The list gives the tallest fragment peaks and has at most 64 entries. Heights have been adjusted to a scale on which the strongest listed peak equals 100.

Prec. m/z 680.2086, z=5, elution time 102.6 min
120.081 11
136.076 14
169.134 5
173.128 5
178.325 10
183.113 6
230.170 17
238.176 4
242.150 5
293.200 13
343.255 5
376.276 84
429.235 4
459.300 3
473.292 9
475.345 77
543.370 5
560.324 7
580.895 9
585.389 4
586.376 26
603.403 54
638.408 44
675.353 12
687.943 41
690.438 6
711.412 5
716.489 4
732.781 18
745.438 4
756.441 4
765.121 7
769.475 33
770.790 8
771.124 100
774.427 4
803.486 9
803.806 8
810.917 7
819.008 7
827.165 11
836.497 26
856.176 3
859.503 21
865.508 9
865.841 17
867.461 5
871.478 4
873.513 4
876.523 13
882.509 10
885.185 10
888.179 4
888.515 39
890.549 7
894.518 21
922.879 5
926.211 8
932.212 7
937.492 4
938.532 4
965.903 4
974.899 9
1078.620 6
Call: [TMT6plex]-LLSFLK[TMT6plex]DVYVDSK[TMT6plex]DPVSSLQVK[TMT6plex]
Probability correct: 99%
Could also be: nothing close
Elemental formula: C146[13C]16H266N30[15N]4O43
Mass error: -0.7 ppm
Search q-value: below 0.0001
Protein: NADH dehydrogenase [ubiquinone] 1 alpha subcomplex assembly factor 4 (NDUFAF4, Q9P032)
Species: Homo sapiens
Measured neutral mass: 3396.007 Da
Residues the ladder does not order: L2-S3, L5-K6, S12-K13, P15-V16
Labelled peaks: 376.28 -> y1; 475.35 -> y2; 238.18 -> y2++; 603.40 -> y3; 716.49 -> y4; 890.55 -> y6; 343.26 -> b1; 543.37 -> b3; 690.44 -> b4; 580.90 -> b6++; 638.41 -> b7++; 687.94 -> b8++; 769.48 -> b9++; 819.01 -> b10++; 876.52 -> b11++; 732.78 -> b13+++; 771.12 -> b14+++; 836.50 -> b16+++; 865.51 -> b17+++; 894.52 -> b18+++; 932.21 -> b19+++; 974.90 -> b20+++; 585.39 -> y3-H2O; 586.38 -> y3-NH3; 242.15 -> LQ internal; 473.29 -> K[TMT6plex]D internal; 560.32 -> DSK[TMT6plex] internal; 675.35 -> DSK[TMT6plex]D internal; 120.08 -> Imm-F; 136.08 -> Imm-Y; 230.17 -> intact tag; 865.84 -> b17+++ iso1

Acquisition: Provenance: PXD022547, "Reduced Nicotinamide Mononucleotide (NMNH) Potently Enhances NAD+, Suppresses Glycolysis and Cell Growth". The origin of the sample is Homo sapiens. Sample conditions: material: cultured cells. enzyme=trypsin. MS/MS on Orbitrap Fusion Lumos, fragmentation by HCD.